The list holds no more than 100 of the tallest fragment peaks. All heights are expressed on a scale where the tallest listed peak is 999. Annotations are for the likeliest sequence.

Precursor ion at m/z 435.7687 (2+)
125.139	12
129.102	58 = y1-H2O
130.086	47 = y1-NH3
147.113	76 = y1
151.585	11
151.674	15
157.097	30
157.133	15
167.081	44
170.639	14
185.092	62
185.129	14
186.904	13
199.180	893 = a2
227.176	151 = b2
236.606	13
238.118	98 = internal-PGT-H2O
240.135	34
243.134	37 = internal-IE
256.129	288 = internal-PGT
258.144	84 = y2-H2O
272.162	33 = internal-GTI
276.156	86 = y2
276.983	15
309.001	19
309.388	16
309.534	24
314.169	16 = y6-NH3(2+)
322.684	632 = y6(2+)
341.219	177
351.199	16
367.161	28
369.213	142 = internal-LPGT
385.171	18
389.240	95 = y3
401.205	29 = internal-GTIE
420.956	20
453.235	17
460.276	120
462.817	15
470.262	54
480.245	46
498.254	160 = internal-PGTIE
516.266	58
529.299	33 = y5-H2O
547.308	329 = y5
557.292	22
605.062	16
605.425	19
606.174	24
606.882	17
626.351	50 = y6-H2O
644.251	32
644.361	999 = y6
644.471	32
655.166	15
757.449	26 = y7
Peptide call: LLPGTIEK
Reliability: confident
Modifications: none
Precursor error: +0.7 ppm
Explained intensity: 80%
Protein match: Rho guanine nucleotide exchange factor 7 (ARHGEF7, Q14155)
Location: 48-55
Observed mass: 869.523 Da
Stretches of unproven order: G4-T5

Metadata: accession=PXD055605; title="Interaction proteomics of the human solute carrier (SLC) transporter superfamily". The sample under study is from Homo sapiens. Sample details: strain: HEK 293 Jump In T-REx; material: cells; genotype: overexpression of strep-HA-tagged SLC15A3; treatment: doxycycline induction; dose: 1 µg/mL doxycycline; time: 24 h induction; medium: high-glucose DMEM with 10% FBS; extract: StrepTactin affinity purification. The peptides come from proteins digested with trypsin. Instrument used: Q Exactive. Fragmentation used: HCD.